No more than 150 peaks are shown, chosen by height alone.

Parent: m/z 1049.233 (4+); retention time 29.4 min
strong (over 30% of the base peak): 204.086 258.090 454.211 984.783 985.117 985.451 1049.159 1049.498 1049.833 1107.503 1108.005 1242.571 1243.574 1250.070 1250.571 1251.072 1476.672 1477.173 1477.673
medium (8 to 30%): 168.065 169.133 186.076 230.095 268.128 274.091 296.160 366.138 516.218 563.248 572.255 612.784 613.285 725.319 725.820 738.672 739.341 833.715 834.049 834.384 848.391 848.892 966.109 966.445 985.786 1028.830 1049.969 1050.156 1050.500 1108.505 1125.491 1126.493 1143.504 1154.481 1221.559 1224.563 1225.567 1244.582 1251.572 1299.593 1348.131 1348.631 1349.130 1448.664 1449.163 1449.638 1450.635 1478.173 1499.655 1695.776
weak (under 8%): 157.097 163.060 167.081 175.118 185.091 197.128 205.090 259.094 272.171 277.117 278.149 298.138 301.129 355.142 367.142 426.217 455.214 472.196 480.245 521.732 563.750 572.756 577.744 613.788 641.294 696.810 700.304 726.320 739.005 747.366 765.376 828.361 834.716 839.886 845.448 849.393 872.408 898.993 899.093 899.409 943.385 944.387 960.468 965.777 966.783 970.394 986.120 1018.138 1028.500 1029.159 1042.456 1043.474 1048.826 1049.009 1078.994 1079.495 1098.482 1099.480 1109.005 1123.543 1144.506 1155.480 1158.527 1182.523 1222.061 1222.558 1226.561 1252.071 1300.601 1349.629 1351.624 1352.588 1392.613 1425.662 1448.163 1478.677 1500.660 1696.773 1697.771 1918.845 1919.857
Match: HYTNPSQDVTVPC[Carbamidomethyl]PVPSTPPTPSPSTPPTPSPSC[Carbamidomethyl]C[Carbamidomethyl]H[Carbamidomethyl]PR - 70%
Annotation:
157.097	int. PS-CO
167.081	int. PS-H2O
169.133	int. VP-CO
175.118	y1
185.091	int. PS
197.128	int. VP
230.095	int. PC[Carbamidomethyl]-CO
258.090	int. PC[Carbamidomethyl]
259.094	int. PC[Carbamidomethyl] 13C
272.171	y2
278.149	int. TPP-H2O
296.160	int. TPP
301.129	b2
355.142	int. PC[Carbamidomethyl]P
454.211	int. VPC[Carbamidomethyl]P
455.214	int. VPC[Carbamidomethyl]P 13C
472.196	b8++
480.245	int. PSTPP
516.218	b4
521.732	b9++
563.248	b10-H2O++
563.750	b10-H2O++ 13C
572.255	b10++
572.756	b10++ 13C
577.744	y9++
612.784	b11-H2O++
613.285	b11-H2O++ 13C
613.788	b11-H2O++ 13C2
700.304	b6
725.319	y12++
725.820	y12++ 13C
726.320	y12++ 13C2
738.672	y20+++
739.005	y20+++ 13C
739.341	y20+++ 13C2
828.361	b7
833.715	y23+++
834.049	y23+++ 13C
834.384	y23+++ 13C2
834.716	y23+++ 13C3
839.886	b15-NH3++
848.391	b15++
848.892	b15++ 13C
849.393	b15++ 13C2
899.093	y25+++
943.385	b8
944.387	b8 13C
970.394	y7
984.783	y27+++
985.117	y27+++ 13C
985.451	y27+++ 13C2
985.786	y27+++ 13C3
1042.456	b9
1107.503	y20++
1108.005	y20++ 13C
1108.505	y20++ 13C2
1109.005	y20++ 13C3
1125.491	b10-H2O
1126.493	b10-H2O 13C
1143.504	b10
1144.506	b10 13C
1154.481	y9
1155.480	y9 13C
1224.563	b11-H2O
1225.567	b11-H2O 13C
1226.561	b11-H2O 13C2
1242.571	b11
1243.574	b11 13C
1244.582	b11 13C2
1250.070	y23++
1250.571	y23++ 13C
1251.072	y23++ 13C2
1251.572	y23++ 13C3
1299.593	y24++
1348.131	y25++
1348.631	y25++ 13C
1349.130	y25++ 13C2
1349.629	y25++ 13C3
1352.588	y11
1449.638	y12
1450.635	y12 13C
1476.672	y27++
1477.173	y27++ 13C
1477.673	y27++ 13C2
1478.173	y27++ 13C3
1499.655	b13
1500.660	b13 13C
1695.776	b15
1696.773	b15 13C
1697.771	b15 13C2
1918.845	y17
1919.857	y17 13C

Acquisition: Protein cleavage by trypsin. Fragmentation: HCD.